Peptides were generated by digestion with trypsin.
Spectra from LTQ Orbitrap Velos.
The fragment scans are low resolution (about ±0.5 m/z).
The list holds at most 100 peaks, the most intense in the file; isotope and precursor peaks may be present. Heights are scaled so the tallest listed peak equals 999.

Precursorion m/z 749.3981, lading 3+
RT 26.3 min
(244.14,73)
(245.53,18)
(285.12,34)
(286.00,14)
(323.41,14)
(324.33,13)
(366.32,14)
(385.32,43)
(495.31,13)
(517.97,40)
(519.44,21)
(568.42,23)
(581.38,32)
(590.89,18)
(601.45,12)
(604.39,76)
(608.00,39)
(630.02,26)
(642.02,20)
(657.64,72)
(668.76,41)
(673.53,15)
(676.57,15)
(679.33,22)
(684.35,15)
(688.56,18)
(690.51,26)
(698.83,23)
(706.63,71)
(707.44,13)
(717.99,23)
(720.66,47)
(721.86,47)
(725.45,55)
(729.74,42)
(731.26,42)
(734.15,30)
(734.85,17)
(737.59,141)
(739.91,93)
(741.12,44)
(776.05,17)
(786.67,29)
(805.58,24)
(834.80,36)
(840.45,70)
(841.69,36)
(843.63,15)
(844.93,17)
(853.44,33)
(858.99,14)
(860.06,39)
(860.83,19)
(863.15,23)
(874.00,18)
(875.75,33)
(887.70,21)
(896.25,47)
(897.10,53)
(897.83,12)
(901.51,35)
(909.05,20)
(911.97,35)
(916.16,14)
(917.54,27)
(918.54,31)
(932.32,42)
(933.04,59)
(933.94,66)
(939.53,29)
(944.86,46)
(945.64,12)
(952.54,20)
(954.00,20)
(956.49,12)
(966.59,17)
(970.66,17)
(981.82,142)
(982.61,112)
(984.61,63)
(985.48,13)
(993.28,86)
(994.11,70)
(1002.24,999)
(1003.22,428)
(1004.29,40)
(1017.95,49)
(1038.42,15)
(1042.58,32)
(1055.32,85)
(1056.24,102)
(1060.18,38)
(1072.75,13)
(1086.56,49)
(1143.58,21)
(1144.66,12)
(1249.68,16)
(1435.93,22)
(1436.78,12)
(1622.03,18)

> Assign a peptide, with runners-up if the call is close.
HFVALSTNTDKVKEFGIDPK
Match confidence: near certain, 99%

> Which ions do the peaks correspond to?
b18^2 = 1002.24; y18^2 = 981.82; b18-H2O^2 = 993.28; y19^2 = 1055.32; y2 = 244.14; b12^2 = 657.64; b10 = 1086.56; b11^2 = 608.00; b2 = 285.12; b8-NH3 = 853.44; y7 = 805.58; b5 = 568.42

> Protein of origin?
Glucose-6-phosphate isomerase (Gpi, Q6P6V0), residues 242 to 261.

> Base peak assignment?
m/z 1002.24 is due to b18^2, that is, the first 18 residues (HFVALSTNTDKVKEFGID), charge 2+.

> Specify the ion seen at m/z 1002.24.
The ion b18^2 gives the peak at m/z 1002.24; it corresponds to the first 18 residues (HFVALSTNTDKVKEFGID), charge 2+.